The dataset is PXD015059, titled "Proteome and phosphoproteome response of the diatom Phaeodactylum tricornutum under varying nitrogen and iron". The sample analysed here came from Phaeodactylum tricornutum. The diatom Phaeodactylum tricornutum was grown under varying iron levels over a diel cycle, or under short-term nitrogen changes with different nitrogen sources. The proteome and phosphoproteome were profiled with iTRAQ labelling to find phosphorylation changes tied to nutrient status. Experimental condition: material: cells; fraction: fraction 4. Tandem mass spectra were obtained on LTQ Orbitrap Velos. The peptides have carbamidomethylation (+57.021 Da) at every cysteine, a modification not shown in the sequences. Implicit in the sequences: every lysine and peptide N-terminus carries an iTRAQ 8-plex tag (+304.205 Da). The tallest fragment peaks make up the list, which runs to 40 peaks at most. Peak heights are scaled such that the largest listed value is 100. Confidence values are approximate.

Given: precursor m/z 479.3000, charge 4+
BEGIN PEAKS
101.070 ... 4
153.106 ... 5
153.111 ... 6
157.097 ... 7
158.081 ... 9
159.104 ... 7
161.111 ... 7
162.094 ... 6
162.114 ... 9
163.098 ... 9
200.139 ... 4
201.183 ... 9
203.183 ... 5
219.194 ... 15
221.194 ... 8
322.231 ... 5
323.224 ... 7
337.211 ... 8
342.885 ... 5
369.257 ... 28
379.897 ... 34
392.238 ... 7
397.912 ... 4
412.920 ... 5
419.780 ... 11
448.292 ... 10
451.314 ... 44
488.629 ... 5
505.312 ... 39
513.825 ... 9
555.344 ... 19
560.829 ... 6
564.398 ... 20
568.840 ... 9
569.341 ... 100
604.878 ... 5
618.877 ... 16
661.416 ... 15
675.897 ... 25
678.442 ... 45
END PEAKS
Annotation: 101.07 is Q immonium; 369.26 is b1++; 419.78 is b2++; 448.29 is b3++; 451.31 is y1+; 505.31 is b4++; 560.83 is b5-NH3++; 564.40 is y2+; 569.34 is b5++; 618.88 is b6++; 661.42 is y3-NH3+; 675.90 is b7++; 678.44 is y3+
Top candidate: KTGNQVNLK, 0.99
Mods: only the fixed ones; Molecular formula: C63[13C]21H148N23[15N]3O23; Error: -6.1 ppm